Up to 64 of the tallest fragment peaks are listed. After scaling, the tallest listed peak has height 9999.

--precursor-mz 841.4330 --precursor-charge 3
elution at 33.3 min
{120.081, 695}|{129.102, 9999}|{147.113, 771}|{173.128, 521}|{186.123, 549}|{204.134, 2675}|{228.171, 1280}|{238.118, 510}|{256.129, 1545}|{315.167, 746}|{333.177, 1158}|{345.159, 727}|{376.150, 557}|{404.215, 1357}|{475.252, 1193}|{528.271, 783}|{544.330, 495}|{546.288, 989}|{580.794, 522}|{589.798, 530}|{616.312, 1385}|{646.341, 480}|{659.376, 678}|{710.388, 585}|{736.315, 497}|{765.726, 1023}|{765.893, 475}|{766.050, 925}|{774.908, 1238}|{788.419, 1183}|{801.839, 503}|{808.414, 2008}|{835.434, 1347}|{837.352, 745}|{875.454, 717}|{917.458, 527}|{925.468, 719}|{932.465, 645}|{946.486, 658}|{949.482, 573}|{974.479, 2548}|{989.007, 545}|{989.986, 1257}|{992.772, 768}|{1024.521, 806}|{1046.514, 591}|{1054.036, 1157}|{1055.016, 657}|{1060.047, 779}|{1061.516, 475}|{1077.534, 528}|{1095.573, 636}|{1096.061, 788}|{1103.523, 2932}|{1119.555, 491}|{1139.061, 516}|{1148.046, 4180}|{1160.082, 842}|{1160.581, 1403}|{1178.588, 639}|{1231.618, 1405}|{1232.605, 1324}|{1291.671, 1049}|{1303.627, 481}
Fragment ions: y1 at 147.113; y2 at 204.134; y3 at 333.177; y4 at 404.215; y5 at 475.252; y6 at 546.288; y7 at 659.376; y8 at 788.419; y9 at 917.458; y10 at 974.479; y11 at 1103.523; y12 at 1231.618; y12++ at 616.312; y17++ at 925.468; y18++ at 989.986; y19++ at 1054.036; y20++ at 1119.555; y22+++ at 808.414; b2 at 228.171; b5 at 544.330; b8 at 949.482; b9 at 1077.534; b10 at 1178.588; b10++ at 589.798; b11 at 1291.671; b11++ at 646.341; b12++ at 710.388; b13++ at 774.908; b16++ at 932.465; b17++ at 989.007; b18++ at 1024.521; b19++ at 1060.047; b20++ at 1095.573; b21++ at 1160.082; y1-H2O at 129.102; y2-H2O at 186.123; y3-H2O at 315.167; y21-H2O++ at 1139.061; b10-H2O at 1160.581; b10-H2O++ at 580.794; prec-H2O+++ at 835.434; Imm-F at 120.081
Call: VKGMKEFEQTLKEGEELAAAEGK - 99%
Modified residues: none
Precursor error: +1.5 ppm
Matched intensity: 73%
Cleavages seen: 21 of 22
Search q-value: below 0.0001
Protein match: Ankyrin (Amuc_1063, B2UR04)
Position in protein: 68-90
Taxon: Akkermansia muciniphila
Precursor neutral mass: 2521.277 Da
Probable second peptide in the scan: VSSLPYDVMNHREAEEMAAGNDASFLHICR, charge 4, m/z 841.39; its peaks: y4 at 528.271; y7 at 875.454; y9 at 1061.516; y12 at 1303.627

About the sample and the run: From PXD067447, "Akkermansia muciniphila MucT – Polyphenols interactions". Organism(s): Akkermansia muciniphila ATCC BAA-835. The sample: strain: MucT (ATCC BAA-835); material: cells; medium: basal medium; treatment: vehicle control; time: 21 h. Proteolytic enzyme: trypsin. Spectra from Orbitrap Exploris 480, fragmentation method HCD.